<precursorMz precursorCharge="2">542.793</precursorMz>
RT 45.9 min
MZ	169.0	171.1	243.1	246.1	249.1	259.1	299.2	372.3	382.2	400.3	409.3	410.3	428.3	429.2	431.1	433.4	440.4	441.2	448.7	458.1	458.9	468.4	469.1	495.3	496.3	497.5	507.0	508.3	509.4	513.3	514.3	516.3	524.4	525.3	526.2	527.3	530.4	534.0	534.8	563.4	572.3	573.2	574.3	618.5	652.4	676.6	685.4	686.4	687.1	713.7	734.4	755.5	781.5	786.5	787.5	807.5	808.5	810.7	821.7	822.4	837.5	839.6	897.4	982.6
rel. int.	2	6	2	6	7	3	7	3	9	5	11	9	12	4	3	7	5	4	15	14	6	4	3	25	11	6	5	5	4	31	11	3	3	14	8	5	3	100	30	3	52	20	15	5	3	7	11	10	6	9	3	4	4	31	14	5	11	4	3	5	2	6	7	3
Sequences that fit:
1. LGQTIYYAR	firm
Formula: C50H77N13O14
Explained intensity: 57%
Bonds covered: 6 of 8
Precursor neutral mass: 1083.571 Da
Order not shown by the fragments: L1-G2, A8-R9
Labelled peaks: 246.1 y2; 299.2 b3; 372.3 a4; 382.2 b4-H2O; 400.3 b4; 409.3 y3; 448.7 y7-H2O(2+); 458.1 y7(2+); 495.3 b5-H2O; 513.3 b5; 514.3 b5 iso1; 534.0 p-H2O(2+); 572.3 y4; 573.2 y4 iso1; 685.4 y5; 786.5 y6; 787.5 y6 iso1; 822.4 b7-NH3; 839.6 b7

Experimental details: Proteins were subjected to digestion with trypsin. Fragmentation was done with CID. MS2 resolution: low (0.5 m/z tolerance).